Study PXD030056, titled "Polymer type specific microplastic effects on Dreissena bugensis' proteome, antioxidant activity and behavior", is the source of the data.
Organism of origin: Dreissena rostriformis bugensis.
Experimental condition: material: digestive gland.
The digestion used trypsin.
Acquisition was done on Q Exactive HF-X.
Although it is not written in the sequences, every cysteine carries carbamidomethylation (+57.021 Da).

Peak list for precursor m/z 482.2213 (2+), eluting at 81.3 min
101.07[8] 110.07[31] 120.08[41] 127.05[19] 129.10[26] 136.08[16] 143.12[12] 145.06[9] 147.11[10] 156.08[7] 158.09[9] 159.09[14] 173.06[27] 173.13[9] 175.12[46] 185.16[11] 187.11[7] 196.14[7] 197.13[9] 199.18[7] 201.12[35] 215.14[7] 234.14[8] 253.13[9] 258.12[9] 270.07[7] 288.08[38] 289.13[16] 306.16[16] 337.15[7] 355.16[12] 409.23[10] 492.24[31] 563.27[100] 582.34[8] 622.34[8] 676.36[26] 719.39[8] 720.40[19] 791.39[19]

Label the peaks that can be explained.
175.12 (y1); 306.16 (y2); 492.24 (y3); 563.27 (y4); 676.36 (y5); 791.39 (y6); 173.06 (b2); 288.08 (b3); 158.09 (y1-NH3); 289.13 (y2-NH3); 270.07 (b3-H2O); 145.06 (a2); 258.12 (int AW); 159.09 (immonium W)

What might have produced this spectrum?
GDDIAWMR - 99%